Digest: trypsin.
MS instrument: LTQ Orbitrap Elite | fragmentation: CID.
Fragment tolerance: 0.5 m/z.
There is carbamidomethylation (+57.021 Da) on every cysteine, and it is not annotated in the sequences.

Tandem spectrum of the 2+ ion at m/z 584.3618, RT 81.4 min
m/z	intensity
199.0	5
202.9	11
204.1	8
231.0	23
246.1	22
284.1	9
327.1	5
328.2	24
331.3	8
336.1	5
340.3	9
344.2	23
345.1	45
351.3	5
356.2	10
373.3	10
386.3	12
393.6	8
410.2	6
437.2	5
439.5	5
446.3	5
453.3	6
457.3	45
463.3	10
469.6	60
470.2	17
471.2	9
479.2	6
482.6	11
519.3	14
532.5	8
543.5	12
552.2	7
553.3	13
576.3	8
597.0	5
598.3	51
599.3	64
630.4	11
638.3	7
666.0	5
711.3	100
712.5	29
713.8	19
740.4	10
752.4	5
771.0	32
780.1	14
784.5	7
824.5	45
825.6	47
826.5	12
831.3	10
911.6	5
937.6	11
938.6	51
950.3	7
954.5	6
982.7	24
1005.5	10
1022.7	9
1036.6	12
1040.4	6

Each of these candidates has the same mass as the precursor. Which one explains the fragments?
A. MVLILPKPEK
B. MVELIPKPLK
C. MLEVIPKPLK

Chosen: A (MVLILPKPEK). Matched b and y ions by option: 13 for A, 5 for B and 2 for C.

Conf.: very high, 99%
Ion assignments: 373.3 is y3 | 598.3 is y5 | 711.3 is y6 | 824.5 is y7 | 937.6 is y8 | 469.6 is y8^2 | 1036.6 is y9 | 519.3 is y9^2 | 231.0 is b2 | 344.2 is b3 | 457.3 is b4 | 356.2 is y6^2 or y3-17 | 712.5 is y6+i